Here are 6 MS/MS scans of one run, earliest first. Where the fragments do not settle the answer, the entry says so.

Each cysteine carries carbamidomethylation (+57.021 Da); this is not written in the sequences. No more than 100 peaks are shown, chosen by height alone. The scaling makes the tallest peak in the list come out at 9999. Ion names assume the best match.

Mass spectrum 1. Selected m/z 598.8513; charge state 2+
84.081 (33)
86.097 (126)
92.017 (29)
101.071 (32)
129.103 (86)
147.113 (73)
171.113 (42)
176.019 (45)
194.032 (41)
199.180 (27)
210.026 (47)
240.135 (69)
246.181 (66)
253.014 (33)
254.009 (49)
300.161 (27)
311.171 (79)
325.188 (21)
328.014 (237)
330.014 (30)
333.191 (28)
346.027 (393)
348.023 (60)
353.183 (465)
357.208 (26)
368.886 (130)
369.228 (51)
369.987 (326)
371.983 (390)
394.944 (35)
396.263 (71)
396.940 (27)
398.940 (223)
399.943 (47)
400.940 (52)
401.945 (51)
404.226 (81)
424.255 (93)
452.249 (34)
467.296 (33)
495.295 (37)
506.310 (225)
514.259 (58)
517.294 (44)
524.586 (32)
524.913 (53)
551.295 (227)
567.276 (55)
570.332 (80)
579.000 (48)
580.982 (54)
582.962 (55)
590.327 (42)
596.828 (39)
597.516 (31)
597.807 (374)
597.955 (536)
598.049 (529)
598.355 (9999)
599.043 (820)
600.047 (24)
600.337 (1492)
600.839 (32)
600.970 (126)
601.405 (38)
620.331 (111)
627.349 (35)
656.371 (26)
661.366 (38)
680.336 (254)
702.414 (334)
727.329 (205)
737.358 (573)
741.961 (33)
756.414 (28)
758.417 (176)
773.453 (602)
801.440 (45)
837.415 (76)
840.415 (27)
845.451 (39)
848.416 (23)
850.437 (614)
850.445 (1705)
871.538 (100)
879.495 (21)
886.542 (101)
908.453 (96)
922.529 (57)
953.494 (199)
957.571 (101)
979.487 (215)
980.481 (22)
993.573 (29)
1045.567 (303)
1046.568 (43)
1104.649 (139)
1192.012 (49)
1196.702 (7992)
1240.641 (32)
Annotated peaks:
147.113: y1+
517.294: y5+
702.414: y7+
773.453: y8+
886.542: y9+
957.571: y10+
240.135: b2+
311.171: b3+
424.255: b4+
495.295: b5+
922.529: b9+
993.573: b10+
129.103: y1-H2O+
396.263: a4+
467.296: a5+
1196.702: prec+
84.081: imm. K-NH3
86.097: imm. L/I
101.071: imm. Q
Suggested sequence: (-17.03)-QKAIAGKIEAGK (0.90)
Theoretical neutral mass: 1195.6925 Da
Error: -3.7 ppm

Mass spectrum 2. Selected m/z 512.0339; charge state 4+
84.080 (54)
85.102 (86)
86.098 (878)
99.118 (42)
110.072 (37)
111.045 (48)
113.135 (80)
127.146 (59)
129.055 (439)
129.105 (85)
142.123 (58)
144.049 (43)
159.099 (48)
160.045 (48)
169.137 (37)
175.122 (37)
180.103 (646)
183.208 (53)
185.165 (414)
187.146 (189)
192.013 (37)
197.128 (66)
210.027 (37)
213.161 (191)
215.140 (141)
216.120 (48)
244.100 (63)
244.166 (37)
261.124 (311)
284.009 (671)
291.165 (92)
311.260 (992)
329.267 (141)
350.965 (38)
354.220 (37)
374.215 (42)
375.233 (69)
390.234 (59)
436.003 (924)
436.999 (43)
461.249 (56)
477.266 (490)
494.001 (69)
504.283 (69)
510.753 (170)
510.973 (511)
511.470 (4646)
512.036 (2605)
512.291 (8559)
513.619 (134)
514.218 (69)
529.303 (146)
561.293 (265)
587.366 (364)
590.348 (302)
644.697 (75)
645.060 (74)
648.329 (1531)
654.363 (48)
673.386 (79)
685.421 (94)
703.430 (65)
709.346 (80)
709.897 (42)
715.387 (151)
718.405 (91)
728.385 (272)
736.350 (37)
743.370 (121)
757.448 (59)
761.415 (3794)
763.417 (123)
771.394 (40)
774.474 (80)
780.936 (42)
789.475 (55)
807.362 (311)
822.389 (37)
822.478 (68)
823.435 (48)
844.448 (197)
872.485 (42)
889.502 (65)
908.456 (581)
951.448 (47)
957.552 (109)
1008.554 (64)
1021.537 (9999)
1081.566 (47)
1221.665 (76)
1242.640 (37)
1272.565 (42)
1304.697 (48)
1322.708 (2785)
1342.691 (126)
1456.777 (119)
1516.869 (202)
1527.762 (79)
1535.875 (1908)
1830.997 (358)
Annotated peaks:
291.165: y3+
390.234: y4+
477.266: y5+
590.348: y6+
703.430: y7+
774.474: y8+
889.502: y9+
1304.697: y13+
780.936: y15++
1830.997: y18+
215.140: b2+
1342.691: b13+
728.385: b14++
685.421: y7-H2O+
757.448: y8-NH3+
872.485: y9-NH3+
197.128: b2-H2O+
187.146: a2+
512.036: prec++++
84.080: imm. K-NH3
86.098: imm. L/I
Suggested sequence: LTAAQKQTGEKDALISVSGK (0.60); else something else (0.40)

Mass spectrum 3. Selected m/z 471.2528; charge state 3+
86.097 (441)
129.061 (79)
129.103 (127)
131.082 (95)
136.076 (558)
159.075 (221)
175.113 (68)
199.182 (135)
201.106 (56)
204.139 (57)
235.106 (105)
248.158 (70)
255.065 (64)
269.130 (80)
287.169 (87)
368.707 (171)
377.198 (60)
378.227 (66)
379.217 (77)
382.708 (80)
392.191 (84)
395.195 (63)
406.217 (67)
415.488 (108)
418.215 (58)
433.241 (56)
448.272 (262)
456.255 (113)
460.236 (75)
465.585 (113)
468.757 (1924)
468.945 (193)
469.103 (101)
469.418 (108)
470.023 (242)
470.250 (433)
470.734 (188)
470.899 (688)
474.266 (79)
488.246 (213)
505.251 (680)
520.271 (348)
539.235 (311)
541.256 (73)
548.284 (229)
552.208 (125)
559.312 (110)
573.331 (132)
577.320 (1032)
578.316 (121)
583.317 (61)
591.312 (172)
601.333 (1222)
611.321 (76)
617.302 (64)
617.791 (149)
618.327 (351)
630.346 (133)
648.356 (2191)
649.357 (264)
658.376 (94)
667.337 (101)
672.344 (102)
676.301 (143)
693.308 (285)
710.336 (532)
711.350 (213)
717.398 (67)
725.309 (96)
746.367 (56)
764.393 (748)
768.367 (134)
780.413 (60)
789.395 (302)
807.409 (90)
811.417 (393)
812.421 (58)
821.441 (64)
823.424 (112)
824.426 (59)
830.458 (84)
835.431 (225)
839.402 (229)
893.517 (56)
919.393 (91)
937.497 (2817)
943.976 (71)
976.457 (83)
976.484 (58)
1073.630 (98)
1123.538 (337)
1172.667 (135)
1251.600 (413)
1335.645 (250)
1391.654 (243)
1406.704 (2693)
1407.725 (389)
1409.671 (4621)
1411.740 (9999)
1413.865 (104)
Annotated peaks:
248.158: y2+
448.272: y4+
577.320: y5+
648.356: y6+
811.417: y7+
406.217: y7++
488.246: b4+
601.333: b5+
764.393: b6+
835.431: b7+
418.215: b7++
129.103: y1-H2O+
559.312: y5-H2O+
630.346: y6-H2O+
583.317: b5-H2O+
573.331: a5+
1411.740: prec+
86.097: imm. L/I
136.076: imm. Y
649.357: y6+ isotope
812.421: y7+ isotope
Suggested sequence: TTRELYAESLTK (0.90)
Theoretical neutral mass: 1410.7355 Da
Error: +0.8 ppm
Probable second peptide in the scan: GTQFHAGYGVGMGK (3+, m/z 470.56): b2+ 159.075, y6+ 548.284, y7+ 711.350, y8+ 768.367, y9+ 839.402, y11+ 1123.538, y12+ 1251.600

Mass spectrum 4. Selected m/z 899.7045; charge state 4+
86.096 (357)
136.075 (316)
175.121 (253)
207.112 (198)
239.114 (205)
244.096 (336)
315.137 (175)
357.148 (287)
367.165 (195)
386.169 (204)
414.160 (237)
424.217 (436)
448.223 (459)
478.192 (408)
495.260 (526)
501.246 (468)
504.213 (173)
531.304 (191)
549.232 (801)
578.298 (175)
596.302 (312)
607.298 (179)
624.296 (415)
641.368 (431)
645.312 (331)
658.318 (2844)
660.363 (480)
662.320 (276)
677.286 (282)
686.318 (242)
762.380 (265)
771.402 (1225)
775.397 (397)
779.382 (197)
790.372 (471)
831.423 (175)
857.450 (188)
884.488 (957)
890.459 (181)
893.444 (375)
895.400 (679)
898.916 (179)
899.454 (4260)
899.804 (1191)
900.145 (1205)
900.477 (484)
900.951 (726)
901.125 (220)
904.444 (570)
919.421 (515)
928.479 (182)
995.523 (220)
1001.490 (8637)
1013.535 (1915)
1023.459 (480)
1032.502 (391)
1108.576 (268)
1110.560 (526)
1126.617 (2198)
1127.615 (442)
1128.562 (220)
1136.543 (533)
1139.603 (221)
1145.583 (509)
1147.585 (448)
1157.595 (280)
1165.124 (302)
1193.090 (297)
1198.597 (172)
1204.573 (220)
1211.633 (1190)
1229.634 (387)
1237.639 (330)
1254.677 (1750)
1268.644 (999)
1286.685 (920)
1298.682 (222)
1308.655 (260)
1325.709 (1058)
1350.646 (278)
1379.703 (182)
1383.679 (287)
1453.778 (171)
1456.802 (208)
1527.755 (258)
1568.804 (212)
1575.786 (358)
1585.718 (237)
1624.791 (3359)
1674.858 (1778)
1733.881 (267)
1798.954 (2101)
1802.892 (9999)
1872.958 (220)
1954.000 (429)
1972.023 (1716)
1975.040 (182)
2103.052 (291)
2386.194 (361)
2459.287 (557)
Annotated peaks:
175.121: y1+
660.363: y6+
775.397: y7+
904.444: y8+
1001.490: y9+
501.246: y9++
1211.633: y11+
1268.644: y12+
1383.679: y13+
1527.755: y15+
1624.791: y16+
1110.560: y23++
1575.786: b16+
1674.858: b17+
1872.958: b19+
1972.023: b20+
1193.090: b25++
928.479: b9-H2O+
779.382: b16-H2O++
1954.000: b20-H2O+
414.160: internal-PGSDG
86.096: imm. L/I
Suggested sequence: LM(+15.99)GDKVSAKDAMIAAGVPTVPGSDGPLPEDEATALR (0.80); else LMGDKVSAKDAM(+15.99)IAAGVPTVPGSDGPLPEDEATALR (0.10)

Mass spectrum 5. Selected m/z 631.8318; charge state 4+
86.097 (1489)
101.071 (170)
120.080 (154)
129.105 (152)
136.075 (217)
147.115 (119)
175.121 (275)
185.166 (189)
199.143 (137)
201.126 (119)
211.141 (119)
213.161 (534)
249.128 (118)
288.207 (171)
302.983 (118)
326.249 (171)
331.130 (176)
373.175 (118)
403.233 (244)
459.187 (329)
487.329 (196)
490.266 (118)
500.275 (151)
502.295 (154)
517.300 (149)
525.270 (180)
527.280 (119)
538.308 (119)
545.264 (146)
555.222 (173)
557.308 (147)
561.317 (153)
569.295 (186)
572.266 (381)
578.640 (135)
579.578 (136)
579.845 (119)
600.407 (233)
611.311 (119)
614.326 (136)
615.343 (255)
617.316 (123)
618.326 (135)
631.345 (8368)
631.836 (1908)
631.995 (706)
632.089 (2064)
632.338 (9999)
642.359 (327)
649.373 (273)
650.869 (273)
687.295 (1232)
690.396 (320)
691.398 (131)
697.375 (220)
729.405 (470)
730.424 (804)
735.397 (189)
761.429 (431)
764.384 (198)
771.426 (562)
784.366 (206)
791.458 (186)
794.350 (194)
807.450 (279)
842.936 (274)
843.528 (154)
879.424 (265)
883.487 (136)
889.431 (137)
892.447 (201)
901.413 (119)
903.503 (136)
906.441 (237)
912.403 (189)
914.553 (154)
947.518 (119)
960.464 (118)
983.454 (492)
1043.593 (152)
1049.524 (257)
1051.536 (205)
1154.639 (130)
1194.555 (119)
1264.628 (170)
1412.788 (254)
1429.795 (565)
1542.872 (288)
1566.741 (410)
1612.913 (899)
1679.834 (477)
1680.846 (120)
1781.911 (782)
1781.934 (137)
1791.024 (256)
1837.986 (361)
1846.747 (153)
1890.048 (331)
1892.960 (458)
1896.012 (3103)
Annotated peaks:
147.115: y1+
487.329: y4+
650.869: y11++
771.426: y13++
1612.913: y14+
538.308: y14+++
1837.986: y16+
331.130: b3+
459.187: b4+
572.266: b5+
687.295: b6+
784.366: b7+
912.403: b8+
983.454: b9+
1154.639: y10-H2O+
642.359: y11-NH3++
631.836: prec++++
86.097: imm. L/I
101.071: imm. Q
632.089: prec++++ isotope
Suggested sequence: SDQQLDPQALQQEENSLIALRK (0.90)
Theoretical neutral mass: 2523.2929 Da
Error: +2.1 ppm

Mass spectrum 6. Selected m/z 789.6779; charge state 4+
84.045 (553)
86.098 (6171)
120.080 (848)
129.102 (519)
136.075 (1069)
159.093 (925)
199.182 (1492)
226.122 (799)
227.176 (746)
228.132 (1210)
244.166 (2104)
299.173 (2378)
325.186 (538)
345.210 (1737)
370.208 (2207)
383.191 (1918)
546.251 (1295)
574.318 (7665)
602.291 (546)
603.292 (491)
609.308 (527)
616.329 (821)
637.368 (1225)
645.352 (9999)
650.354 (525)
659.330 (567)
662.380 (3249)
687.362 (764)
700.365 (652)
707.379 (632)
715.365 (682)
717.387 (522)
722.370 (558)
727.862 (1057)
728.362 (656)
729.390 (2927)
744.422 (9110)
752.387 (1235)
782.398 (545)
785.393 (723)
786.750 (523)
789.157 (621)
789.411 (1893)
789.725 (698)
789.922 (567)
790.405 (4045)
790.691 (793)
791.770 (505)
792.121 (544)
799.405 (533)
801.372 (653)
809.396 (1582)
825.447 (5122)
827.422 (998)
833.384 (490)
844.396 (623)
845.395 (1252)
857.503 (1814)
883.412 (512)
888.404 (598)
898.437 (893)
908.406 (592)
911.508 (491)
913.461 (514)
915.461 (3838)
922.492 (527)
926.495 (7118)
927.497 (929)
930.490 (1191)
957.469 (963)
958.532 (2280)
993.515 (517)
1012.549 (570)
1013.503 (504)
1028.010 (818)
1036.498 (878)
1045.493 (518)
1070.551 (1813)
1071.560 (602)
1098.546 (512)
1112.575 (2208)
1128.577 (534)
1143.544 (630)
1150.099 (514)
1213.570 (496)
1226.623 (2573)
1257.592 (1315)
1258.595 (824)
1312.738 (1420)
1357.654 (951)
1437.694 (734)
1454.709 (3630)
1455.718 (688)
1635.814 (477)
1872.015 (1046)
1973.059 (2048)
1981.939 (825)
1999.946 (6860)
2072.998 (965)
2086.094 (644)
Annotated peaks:
574.318: y5+
645.352: y6+
744.422: y7+
857.503: y8+
1872.015: y17+
1973.059: y18+
2086.094: y19+
227.176: b2+
1070.551: b10+
1150.099: b21++
129.102: y1-H2O+
199.182: a2+
228.132: internal-VAG
299.173: internal-GQI
370.208: internal-AGQI
602.291: internal-PQTFQ
84.045: imm. E-H2O
86.098: imm. L/I
120.080: imm. F
1071.560: b10+ isotope
Suggested sequence: LLPQTFQGGQITTNDLNKDLTLVAGQIEK (0.90)
Theoretical neutral mass: 3154.6874 Da
Error: -1.6 ppm

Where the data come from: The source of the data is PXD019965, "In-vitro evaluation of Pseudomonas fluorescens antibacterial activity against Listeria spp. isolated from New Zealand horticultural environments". Sample species: Pseudomonas fluorescens. Pseudomonas fluorescens isolates from an apple packhouse that inhibit Listeria on solid media were profiled by whole-cell lysate proteomics to compare secretion system proteins, especially the type VI secretion system, among strains. Four strains were analysed. Sample details: material: cells; medium: BHI broth; time: 24 h growth; extract: whole-cell lysate, tryptic digest. Enzyme: trypsin. MS used: TripleTOF 6600.